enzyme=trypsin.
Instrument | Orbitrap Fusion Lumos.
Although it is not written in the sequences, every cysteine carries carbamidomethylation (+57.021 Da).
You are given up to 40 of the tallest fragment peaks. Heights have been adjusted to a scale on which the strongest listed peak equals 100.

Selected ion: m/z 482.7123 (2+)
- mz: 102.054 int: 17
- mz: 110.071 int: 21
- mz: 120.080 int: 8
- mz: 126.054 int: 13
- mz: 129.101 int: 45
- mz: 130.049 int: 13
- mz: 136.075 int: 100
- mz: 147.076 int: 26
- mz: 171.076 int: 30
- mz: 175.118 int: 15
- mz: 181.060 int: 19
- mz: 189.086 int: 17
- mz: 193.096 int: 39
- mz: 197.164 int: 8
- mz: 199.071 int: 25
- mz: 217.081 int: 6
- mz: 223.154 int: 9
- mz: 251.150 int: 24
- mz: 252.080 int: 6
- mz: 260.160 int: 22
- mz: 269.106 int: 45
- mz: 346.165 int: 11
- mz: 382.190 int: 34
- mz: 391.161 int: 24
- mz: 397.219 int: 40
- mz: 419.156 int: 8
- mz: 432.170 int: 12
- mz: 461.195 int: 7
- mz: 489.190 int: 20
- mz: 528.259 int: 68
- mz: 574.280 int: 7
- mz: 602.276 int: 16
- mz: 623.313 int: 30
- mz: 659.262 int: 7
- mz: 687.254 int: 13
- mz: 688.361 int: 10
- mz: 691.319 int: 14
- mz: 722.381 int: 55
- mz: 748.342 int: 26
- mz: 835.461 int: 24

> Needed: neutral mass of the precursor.
Evaluating 2 × (m/z − 1.00728) gives 963.410 Da.

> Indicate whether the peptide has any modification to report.
No, there is none to report.

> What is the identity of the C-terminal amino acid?
Glutamine, Q.

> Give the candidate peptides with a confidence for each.
ESGYMHIQ (0.99)

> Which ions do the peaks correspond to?
mz,ion
102.054,a1
110.071,immonium H
130.049,y1-NH3
136.075,immonium Y
147.076,y1
189.086,a2
199.071,b2-H2O
217.081,b2
223.154,internal HI-CO
251.150,internal HI
260.160,y2
269.106,internal MH
346.165,y5++
382.190,internal MHI
397.219,y3
419.156,b4-H2O
432.170,internal YMH
489.190,internal GYMH
528.259,y4
687.254,b6-H2O
691.319,y5
748.342,y6

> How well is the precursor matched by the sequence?
Theory gives m/z 482.7133; the error is then -2.0 ppm.